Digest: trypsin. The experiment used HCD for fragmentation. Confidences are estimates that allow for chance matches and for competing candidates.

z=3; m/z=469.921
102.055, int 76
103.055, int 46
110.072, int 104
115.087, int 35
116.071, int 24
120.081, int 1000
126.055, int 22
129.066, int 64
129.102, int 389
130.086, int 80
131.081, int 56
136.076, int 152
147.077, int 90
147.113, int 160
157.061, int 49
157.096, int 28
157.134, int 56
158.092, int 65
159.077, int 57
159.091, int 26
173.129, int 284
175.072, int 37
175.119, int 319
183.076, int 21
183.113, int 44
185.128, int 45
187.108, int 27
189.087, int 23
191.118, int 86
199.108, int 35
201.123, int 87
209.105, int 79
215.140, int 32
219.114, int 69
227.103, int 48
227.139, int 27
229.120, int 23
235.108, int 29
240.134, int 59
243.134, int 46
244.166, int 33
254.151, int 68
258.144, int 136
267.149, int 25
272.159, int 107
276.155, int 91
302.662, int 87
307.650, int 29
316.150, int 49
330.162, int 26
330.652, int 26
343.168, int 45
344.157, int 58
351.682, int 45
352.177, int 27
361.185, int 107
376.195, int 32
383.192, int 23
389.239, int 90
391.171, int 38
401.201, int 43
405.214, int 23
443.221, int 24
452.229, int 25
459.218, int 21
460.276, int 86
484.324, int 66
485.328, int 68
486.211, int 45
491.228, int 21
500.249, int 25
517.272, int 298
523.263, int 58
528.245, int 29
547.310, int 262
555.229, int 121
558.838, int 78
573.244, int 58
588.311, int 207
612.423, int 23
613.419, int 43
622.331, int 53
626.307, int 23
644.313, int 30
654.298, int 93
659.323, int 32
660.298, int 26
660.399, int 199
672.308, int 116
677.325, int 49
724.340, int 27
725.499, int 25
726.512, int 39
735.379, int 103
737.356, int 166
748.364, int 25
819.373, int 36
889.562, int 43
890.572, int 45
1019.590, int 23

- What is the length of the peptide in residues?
  It has 13 residues.

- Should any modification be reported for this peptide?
  Modifications to report: none.

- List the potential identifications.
  #1 FKEANSALSALEK | 99%

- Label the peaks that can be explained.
  102.06: E immonium | 120.08: F immonium | 129.10: y1-H2O | 130.09: y1-NH3 | 147.11: y1 | 254.15: SAL-H2O internal | 258.14: y2-H2O | 272.16: SAL internal | 276.16: y2 | 330.16: b6-H2O++ | 330.65: b6-NH3++ | 344.16: ANSA internal | 389.24: y3 | 401.20: SALE internal | 405.21: b3 | 443.22: KEAN internal | 459.22: b4-NH3 | 460.28: y4 | 547.31: y5 | 659.32: b6-H2O | 660.30: b6-NH3 | 660.40: y6 | 677.33: b6 | 748.36: b7

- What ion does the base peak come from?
  At m/z 120.081: F immonium, corresponding to the immonium ion of phenylalanine.

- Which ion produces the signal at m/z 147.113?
  m/z 147.113 is due to y1, that is, the last residue (K), charge 1+.

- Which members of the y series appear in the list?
  y1, y2, y3, y4, y5 and y6.